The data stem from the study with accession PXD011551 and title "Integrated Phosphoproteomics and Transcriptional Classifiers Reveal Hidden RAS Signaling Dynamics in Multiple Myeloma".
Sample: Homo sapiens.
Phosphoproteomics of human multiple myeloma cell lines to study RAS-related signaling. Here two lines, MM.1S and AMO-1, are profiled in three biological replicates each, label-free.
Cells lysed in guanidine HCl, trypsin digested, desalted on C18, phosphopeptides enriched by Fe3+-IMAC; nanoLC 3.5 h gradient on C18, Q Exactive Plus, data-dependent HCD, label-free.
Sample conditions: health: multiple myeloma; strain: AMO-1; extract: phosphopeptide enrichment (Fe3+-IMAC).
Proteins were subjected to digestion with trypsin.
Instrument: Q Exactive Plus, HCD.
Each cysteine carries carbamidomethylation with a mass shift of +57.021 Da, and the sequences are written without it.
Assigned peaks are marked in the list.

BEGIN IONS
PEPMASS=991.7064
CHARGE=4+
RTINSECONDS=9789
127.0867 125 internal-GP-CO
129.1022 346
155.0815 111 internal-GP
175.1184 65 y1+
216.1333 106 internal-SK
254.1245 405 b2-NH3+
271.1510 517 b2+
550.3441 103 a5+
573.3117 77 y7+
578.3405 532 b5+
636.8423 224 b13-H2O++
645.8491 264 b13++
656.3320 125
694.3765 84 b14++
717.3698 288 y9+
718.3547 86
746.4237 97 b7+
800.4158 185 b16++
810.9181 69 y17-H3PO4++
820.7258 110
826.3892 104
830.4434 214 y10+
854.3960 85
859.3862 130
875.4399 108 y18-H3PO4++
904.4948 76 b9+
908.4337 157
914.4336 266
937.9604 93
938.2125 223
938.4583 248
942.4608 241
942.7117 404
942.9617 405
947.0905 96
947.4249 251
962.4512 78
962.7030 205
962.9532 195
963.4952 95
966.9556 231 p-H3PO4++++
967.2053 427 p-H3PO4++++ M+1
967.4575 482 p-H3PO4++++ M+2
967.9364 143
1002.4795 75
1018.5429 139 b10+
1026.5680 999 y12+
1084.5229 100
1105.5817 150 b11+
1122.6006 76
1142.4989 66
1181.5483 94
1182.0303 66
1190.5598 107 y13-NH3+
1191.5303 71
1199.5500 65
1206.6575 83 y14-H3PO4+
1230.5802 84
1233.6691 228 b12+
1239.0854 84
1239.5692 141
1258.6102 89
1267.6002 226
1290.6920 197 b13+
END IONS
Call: NRPPLPAGTNSKGPPDFSS[Phospho]DEEREPT[Phospho]PVLGSGAAAAGR with an M+1 precursor (toss-up); NRPPLPAGTNSKGPPDFS[Phospho]SDEEREPT[Phospho]PVLGSGAAAAGR with an M+1 precursor (long shot)
Species: Homo sapiens
Measured neutral mass: 3962.796 Da (M+1 peak)